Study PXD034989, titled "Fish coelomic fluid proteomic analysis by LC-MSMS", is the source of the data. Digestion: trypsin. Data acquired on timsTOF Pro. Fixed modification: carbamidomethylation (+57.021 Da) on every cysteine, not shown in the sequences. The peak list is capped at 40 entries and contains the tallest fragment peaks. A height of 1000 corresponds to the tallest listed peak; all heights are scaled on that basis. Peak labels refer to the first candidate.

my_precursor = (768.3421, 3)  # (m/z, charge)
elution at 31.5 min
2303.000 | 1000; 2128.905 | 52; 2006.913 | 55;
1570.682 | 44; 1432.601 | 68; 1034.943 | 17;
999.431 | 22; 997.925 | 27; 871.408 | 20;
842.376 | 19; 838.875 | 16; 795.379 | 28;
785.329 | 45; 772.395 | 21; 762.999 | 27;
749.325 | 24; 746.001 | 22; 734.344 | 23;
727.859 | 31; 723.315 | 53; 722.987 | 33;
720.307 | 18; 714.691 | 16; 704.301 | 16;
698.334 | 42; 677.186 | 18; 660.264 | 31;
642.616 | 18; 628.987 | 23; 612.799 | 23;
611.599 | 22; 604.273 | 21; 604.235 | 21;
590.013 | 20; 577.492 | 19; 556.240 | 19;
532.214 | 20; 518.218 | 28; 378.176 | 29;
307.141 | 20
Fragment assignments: 307.141 [y2], 378.176 [y3], 604.235 [y5-NH3], 660.264 [b11++], 698.334 [y12++], 734.344 [y6], 785.329 [b13++], 795.379 [y14++], 871.408 [y7], 1432.601 [b12], 2303.000 [prec]
Potential peptides:
- HCEWTHGPGEQLHIQDACK (prob. 0.90)
PTMs: only the fixed ones
Precursor mass error: +1.6 ppm
Intensity explained: 64%
Measured neutral mass: 2302.004 Da
Order not shown by the fragments: H1-T5, H6-G7, P8-Q11, I14-D16, C18-K19